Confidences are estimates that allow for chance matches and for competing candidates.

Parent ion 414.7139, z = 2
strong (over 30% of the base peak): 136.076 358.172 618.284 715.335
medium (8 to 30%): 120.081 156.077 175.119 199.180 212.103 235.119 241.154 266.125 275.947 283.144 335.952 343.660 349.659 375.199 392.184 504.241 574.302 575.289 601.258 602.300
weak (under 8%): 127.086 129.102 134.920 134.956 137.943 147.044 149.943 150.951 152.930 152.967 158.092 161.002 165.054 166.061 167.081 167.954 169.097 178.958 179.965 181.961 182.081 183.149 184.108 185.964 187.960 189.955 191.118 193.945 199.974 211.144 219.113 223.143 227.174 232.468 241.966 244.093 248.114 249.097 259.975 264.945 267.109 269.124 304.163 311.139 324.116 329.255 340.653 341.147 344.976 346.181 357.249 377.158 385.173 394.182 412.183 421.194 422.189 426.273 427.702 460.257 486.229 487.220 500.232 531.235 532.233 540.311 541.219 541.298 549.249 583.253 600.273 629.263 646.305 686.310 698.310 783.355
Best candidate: LPNEAER [secure]
Intensity explained: 37%
Bond coverage: 6 of 6
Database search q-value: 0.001
Species: Salpingoeca rosetta
Precursor neutral mass: 827.413 Da
Residues the ladder does not order: none
Peak assignments:
- y1-NH3, 158.092
- y1, 175.119
- a2, 183.149
- b2, 211.144
- y2, 304.163
- int(PNE), 341.147
- y6-NH3^2, 349.659
- y6^2, 358.172
- y3, 375.199
- int(PNEA), 412.183
- y4-H2O, 486.229
- y4-NH3, 487.220
- y4, 504.241
- y5-H2O, 600.273
- y5-NH3, 601.258
- y5, 618.284
- y6-NH3, 698.310
- y6, 715.335

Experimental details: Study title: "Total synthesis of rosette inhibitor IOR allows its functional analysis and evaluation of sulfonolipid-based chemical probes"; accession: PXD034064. Peptides were produced with trypsin as the protease.